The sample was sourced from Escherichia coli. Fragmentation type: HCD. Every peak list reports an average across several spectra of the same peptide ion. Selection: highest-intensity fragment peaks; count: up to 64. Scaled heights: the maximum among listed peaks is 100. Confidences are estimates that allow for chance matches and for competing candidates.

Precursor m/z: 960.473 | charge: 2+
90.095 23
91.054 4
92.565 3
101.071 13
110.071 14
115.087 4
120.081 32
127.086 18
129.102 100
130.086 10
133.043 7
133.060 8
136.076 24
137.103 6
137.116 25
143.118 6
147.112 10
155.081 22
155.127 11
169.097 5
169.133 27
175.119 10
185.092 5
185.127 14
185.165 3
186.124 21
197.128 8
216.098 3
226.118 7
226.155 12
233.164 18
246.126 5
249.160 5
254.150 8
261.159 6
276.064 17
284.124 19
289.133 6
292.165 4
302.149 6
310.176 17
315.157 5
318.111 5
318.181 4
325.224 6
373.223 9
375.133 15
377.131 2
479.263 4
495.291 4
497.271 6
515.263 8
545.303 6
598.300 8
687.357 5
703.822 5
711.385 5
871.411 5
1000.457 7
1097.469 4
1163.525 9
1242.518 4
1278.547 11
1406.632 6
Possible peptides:
  IFGPVKDYEC(cam)LCGKYK	0.99
Molecular formula: C88H134N20O24S2
Intensity explained: 45%
Backbone bonds with an ion: 12 of 15
Taxon: Escherichia coli
Residues the ladder does not order: I1-F2, P4-V5, G13-K14
Assignments:
m/z 147.112: y1
m/z 310.176: y2
m/z 495.291: y4
m/z 598.300: y5
m/z 711.385: y6
m/z 871.411: y7
m/z 1000.457: y8
m/z 1163.525: y9
m/z 1278.547: y10
m/z 1406.632: y11
m/z 703.822: y11++
m/z 261.159: b2
m/z 318.181: b3
m/z 129.102: y1-H2O
m/z 130.086: y1-NH3
m/z 292.165: y2-H2O
m/z 233.164: a2
m/z 254.150: internal GPV
m/z 289.133: internal CGK
m/z 302.149: internal FGP
m/z 325.224: internal PVK
m/z 377.131: internal C(cam)LC
m/z 120.081: Imm-F
m/z 133.043: Imm-C(cam)
m/z 136.076: Imm-Y